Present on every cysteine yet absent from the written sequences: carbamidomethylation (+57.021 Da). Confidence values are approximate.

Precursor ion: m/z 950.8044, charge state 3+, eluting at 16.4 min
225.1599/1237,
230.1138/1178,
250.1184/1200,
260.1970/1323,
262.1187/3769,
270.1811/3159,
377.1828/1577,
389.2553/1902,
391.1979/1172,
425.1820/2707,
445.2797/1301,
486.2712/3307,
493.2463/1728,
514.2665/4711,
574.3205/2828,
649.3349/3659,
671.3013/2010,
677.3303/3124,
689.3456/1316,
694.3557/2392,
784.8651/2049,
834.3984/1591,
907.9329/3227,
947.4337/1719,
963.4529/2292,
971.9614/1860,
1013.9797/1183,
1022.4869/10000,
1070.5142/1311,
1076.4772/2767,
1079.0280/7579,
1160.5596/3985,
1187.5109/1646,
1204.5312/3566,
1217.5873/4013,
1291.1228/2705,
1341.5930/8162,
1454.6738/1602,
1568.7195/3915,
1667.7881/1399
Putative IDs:
  VGIFNYITQFVNIHQEEEDENALK (99%)
Elemental formula: C128H192N32O42
Precursor error: +1.5 ppm
Matched intensity: 88%
Cleavages seen: 18 of 23
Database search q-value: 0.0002
Measured neutral mass: 2849.391 Da
Residues the ladder does not order: V1-I3, N21-A22, L23-K24
Matched peaks:
225.1599/1237 <?>,
230.1138/1178 <internal TQ>,
250.1184/1200 <?>,
260.1970/1323 <y2>,
262.1187/3769 <internal FN>,
270.1811/3159 <b3>,
377.1828/1577 <internal TQF>,
389.2553/1902 <?>,
391.1979/1172 <internal NYI>,
425.1820/2707 <internal FNY>,
445.2797/1301 <y4>,
486.2712/3307 <?>,
493.2463/1728 <?>,
514.2665/4711 <b5-NH3>,
574.3205/2828 <y5>,
649.3349/3659 <?>,
671.3013/2010 <y11 2+>,
677.3303/3124 <b6-NH3>,
689.3456/1316 <y6>,
694.3557/2392 <b6>,
784.8651/2049 <y13 2+>,
834.3984/1591 <y14 2+>,
907.9329/3227 <y15 2+>,
947.4337/1719 <y8>,
963.4529/2292 <y16-NH3 2+>,
971.9614/1860 <y16 2+>,
1013.9797/1183 <y17-NH3 2+>,
1022.4869/10000 <y17 2+>,
1070.5142/1311 <y18-NH3 2+>,
1076.4772/2767 <y9>,
1079.0280/7579 <y18 2+>,
1160.5596/3985 <y19 2+>,
1187.5109/1646 <y10-NH3>,
1204.5312/3566 <y10>,
1217.5873/4013 <y20 2+>,
1291.1228/2705 <y21 2+>,
1341.5930/8162 <y11>,
1454.6738/1602 <y12>,
1568.7195/3915 <y13>,
1667.7881/1399 <y14>

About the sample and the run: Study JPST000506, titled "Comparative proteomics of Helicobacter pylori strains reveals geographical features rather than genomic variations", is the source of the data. Experimental condition: organism: Helicobacter pylori. Protease: trypsin.